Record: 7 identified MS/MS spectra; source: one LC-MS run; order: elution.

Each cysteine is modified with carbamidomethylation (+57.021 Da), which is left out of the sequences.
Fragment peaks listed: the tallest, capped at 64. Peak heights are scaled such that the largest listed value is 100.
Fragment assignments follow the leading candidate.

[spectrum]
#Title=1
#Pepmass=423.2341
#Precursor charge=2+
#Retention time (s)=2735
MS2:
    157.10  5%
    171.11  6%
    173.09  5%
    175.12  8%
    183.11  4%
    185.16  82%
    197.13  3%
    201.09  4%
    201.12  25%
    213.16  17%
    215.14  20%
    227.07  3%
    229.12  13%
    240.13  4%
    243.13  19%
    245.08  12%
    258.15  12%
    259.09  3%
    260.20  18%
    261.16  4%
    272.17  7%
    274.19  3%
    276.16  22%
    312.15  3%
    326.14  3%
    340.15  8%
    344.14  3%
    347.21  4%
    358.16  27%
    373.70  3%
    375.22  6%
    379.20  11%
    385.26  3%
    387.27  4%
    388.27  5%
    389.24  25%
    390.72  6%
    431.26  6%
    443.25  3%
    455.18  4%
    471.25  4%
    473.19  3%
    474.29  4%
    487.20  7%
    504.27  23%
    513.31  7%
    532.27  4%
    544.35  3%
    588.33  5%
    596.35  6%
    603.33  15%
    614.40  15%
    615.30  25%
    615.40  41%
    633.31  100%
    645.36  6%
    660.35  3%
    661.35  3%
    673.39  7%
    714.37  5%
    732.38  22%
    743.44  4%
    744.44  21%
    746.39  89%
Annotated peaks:
- a2, 215.14
- b2, 243.13
- y2, 260.20
- y3, 375.22
- b4, 471.25
- y4, 474.29
- y5, 603.33
- y6-H2O, 714.37
- y6, 732.38
Call: IEEVDLK (prob. 0.90)
Likely co-fragmented peptide: VLEDLEK (2+, m/z 423.23): b2 213.16, y2 276.16, y3 389.24, y4 504.27, y5 633.31, y6 746.39

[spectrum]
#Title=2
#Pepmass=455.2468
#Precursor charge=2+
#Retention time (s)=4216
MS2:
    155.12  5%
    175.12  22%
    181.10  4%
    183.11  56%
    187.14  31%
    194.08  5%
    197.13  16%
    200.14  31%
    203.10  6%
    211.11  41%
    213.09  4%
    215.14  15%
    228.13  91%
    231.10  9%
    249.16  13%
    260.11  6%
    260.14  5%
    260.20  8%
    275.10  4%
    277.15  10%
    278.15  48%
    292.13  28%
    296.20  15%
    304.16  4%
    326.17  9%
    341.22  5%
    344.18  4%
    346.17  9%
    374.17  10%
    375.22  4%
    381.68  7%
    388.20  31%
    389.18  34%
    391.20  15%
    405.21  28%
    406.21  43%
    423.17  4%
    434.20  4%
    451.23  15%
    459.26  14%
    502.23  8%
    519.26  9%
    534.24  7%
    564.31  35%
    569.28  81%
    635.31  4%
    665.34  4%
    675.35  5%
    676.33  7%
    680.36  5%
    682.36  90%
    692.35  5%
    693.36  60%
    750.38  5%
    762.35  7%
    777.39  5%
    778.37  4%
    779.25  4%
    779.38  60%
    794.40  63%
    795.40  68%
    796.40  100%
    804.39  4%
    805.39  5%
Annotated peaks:
- a2, 200.14
- b2-NH3, 211.11
- b2, 228.13
- LY-CO internal, 249.16
- QM internal, 260.11
- y2-H2O, 260.14
- LY internal, 277.15
- y2, 278.15
- YQ internal, 292.13
- b3, 341.22
- y3-H2O, 388.20
- y3-NH3, 389.18
- NLY internal, 391.20
- LYQ internal, 405.21
- y3, 406.21
- YQM internal, 423.17
- NLYQ internal, 519.26
- y4, 569.28
- y5, 682.36
- y6-NH3, 779.38
- y6, 796.40
Call: LNLYQMK (prob. 0.99)

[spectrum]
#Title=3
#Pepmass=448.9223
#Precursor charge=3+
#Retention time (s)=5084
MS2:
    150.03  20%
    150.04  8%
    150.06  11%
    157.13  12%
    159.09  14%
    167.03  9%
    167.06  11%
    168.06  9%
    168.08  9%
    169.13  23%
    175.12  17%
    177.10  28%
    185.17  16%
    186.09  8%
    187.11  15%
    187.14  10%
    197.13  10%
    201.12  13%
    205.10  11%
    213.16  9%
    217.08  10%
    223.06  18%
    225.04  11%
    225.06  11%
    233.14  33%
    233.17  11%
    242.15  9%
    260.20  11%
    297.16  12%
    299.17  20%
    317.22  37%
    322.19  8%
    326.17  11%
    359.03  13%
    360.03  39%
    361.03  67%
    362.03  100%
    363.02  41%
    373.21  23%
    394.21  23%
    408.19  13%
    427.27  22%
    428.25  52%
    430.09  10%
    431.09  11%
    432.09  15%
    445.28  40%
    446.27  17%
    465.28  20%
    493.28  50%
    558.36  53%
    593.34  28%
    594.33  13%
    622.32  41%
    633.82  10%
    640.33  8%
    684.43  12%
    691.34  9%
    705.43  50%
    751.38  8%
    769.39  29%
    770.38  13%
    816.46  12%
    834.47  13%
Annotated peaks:
- y2, 260.20
- b3-H2O, 297.16
- LQG internal, 299.17
- y3, 317.22
- PVE internal, 326.17
- y4-H2O, 427.27
- y4-NH3, 428.25
- y4, 445.28
- b5-H2O, 493.28
- y5, 558.36
- b6-H2O, 622.32
- b6, 640.33
- y6, 705.43
- b7-H2O, 769.39
- b7-NH3, 770.38
- y7-H2O, 816.46
- y7, 834.47
Call: EGKPVEFLQGIK (prob. 0.99)

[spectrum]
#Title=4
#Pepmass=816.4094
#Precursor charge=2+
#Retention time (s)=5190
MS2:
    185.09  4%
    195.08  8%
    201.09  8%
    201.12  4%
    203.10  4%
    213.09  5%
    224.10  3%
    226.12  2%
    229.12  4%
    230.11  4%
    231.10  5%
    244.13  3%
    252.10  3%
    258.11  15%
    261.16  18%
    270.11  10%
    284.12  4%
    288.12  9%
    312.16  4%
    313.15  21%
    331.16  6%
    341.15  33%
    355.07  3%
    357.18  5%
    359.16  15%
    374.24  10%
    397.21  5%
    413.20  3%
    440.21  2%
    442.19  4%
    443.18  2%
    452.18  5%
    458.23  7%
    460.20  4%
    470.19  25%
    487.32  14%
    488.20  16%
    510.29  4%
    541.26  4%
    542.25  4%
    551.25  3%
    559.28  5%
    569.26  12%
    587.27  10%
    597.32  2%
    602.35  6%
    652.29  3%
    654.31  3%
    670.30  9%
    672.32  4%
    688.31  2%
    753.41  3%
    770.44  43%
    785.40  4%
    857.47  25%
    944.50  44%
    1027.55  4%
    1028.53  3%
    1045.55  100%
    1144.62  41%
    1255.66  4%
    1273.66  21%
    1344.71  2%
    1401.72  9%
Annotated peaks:
- SP internal, 185.09
- AE internal, 201.09
- VT internal, 201.12
- a2, 203.10
- b2-H2O, 213.09
- EV internal, 229.12
- TGA internal, 230.11
- b2, 231.10
- y2-NH3, 244.13
- GAE internal, 258.11
- y2, 261.16
- b3-H2O, 270.11
- PAD internal, 284.12
- b3, 288.12
- a4, 331.16
- b4-H2O, 341.15
- GAEV internal, 357.18
- b4, 359.16
- y3, 374.24
- PADL internal, 397.21
- a5, 460.20
- b5-H2O, 470.19
- y4, 487.32
- b5, 488.20
- PADLI internal, 510.29
- b6-H2O, 569.26
- b6, 587.27
- y5, 602.35
- b7-H2O, 670.30
- b7, 688.31
- y7-NH3, 753.41
- y7, 770.44
- y8, 857.47
- y9, 944.50
- y10-NH3, 1028.53
- y10, 1045.55
- y11, 1144.62
- y12-H2O, 1255.66
- y12, 1273.66
- y13, 1344.71
- y14, 1401.72
Call: ETGAEVTSSPADLINK (prob. 0.99)

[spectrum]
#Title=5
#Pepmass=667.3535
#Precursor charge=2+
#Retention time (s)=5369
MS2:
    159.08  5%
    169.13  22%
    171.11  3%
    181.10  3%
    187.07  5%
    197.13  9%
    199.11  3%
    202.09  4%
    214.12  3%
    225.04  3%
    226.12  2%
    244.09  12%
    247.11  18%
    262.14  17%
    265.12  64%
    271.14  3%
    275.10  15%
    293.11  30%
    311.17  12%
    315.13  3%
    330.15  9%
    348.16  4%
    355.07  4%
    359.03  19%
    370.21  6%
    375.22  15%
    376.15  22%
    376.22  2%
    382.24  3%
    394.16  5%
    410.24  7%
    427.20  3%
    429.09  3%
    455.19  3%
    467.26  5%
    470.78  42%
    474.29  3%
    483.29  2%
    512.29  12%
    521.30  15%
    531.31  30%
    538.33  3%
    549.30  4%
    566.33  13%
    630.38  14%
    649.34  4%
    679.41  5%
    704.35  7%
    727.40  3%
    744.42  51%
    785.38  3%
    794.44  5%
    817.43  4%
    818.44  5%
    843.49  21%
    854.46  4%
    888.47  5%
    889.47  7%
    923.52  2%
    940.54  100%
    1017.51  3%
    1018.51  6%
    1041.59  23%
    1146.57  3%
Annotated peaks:
- PV-CO internal, 169.13
- TP-CO internal, 171.11
- TP-H2O internal, 181.10
- PV internal, 197.13
- TP internal, 199.11
- VN internal, 214.12
- y2, 262.14
- a2, 265.12
- NVG internal, 271.14
- b2-H2O, 275.10
- b2, 293.11
- PVN internal, 311.17
- VNVG internal, 370.21
- y3, 375.22
- b3-H2O, 376.15
- b3, 394.16
- PVNV internal, 410.24
- PVNVG internal, 467.26
- y9(2+), 470.78
- y4, 474.29
- y10-H2O(2+), 512.29
- y10(2+), 521.30
- y5, 531.31
- PVNVGV internal, 566.33
- y6, 630.38
- y7-NH3, 727.40
- y7, 744.42
- b7-H2O, 785.38
- y8, 843.49
- y9-NH3, 923.52
- y9, 940.54
- y10, 1041.59
Call: EYTPVNVGVIDK (prob. 0.99)
Likely co-fragmented peptide: DAGAEAIAEEVEK (2+, m/z 666.32): b2 187.07, b3 244.09, b4 315.13, y6 704.35, y7 817.43, y8 888.47, y9 1017.51

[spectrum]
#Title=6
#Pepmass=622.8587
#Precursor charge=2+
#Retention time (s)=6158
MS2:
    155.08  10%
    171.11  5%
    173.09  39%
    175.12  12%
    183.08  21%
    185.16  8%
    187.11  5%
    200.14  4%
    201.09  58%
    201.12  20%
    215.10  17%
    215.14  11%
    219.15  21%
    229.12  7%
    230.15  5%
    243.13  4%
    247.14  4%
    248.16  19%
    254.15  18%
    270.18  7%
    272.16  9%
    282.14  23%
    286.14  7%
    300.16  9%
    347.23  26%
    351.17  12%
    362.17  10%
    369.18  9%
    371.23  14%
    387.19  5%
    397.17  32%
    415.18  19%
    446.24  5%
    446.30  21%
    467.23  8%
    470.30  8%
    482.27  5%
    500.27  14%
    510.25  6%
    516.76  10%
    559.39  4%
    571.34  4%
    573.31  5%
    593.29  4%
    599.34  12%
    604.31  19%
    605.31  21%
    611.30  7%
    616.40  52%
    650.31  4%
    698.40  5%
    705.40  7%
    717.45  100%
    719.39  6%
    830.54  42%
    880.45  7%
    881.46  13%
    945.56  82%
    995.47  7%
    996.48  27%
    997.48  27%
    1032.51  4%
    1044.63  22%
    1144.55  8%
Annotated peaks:
- AV internal, 171.11
- a2, 173.09
- b2-H2O, 183.08
- VD-CO internal, 187.11
- b2, 201.09
- VT internal, 201.12
- VD internal, 215.10
- IT internal, 215.14
- DI internal, 229.12
- y2-H2O, 230.15
- y2, 248.16
- GIV internal, 270.18
- a3, 272.16
- b3-H2O, 282.14
- AVD internal, 286.14
- b3, 300.16
- y3, 347.23
- TGIV internal, 371.23
- a4, 387.19
- b4-H2O, 397.17
- b4, 415.18
- y4, 446.30
- b5-H2O, 510.25
- y5, 559.39
- b6-H2O, 611.30
- y6, 616.40
- y7, 717.45
- y8, 830.54
- y9, 945.56
- y10, 1044.63
Call: EAVDITGIVVTK (prob. 0.99)
Likely co-fragmented peptide: VFDYLSAGVDR (2+, m/z 621.31): y1 175.12, b2 247.14, b3 362.17, y6 604.31, y8 880.45, y9 995.47

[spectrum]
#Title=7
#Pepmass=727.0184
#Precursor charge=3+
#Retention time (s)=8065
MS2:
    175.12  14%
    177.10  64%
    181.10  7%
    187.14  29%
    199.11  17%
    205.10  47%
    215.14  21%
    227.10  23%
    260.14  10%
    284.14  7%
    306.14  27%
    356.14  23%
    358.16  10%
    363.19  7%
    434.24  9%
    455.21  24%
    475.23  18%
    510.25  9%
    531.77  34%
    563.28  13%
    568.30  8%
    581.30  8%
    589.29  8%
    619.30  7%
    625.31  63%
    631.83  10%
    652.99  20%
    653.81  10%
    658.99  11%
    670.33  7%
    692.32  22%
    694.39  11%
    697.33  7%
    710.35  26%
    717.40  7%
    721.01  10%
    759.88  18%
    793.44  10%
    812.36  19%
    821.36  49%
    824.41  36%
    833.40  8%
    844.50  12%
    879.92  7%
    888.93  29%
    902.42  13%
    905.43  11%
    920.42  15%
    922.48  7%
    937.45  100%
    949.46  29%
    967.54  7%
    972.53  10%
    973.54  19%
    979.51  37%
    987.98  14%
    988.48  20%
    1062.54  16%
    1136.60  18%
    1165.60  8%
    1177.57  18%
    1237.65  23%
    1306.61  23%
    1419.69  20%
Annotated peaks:
- y1, 175.12
- a2, 177.10
- TP-H2O internal, 181.10
- TP internal, 199.11
- b2, 205.10
- PE internal, 227.10
- b3, 306.14
- PEE internal, 356.14
- EEV internal, 358.16
- y4, 434.24
- PEEV internal, 455.21
- y8(2+), 475.23
- y9(2+), 531.77
- y5, 563.28
- PEEVI internal, 568.30
- y10(2+), 589.29
- y16(3+), 625.31
- y11(2+), 653.81
- y17(3+), 658.99
- y6, 692.32
- y12(2+), 710.35
- parent-H2O(3+), 721.01
- y13(2+), 759.88
- y7, 821.36
- y14(2+), 824.41
- y15-H2O(2+), 879.92
- y15(2+), 888.93
- y16(2+), 937.45
- y8, 949.46
- y17(2+), 987.98
- y17(2+) M+1, 988.48
- y9, 1062.54
- y10, 1177.57
- y11, 1306.61
- y12, 1419.69
Call: GFTPEEVIEDIKEEETASR (prob. 0.99)

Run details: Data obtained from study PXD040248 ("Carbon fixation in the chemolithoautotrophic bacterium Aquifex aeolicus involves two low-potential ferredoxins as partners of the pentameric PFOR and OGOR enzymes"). Species of origin: Aquifex aeolicus. Conditions of this sample: strain: VF5; material: cells; medium: SME mineral medium with thiosulfate under H2/CO2; time: late exponential phase; extract: total protein extract (5% SDS), S-Trap digestion. enzyme=trypsin. Acquisition: HCD on Q Exactive.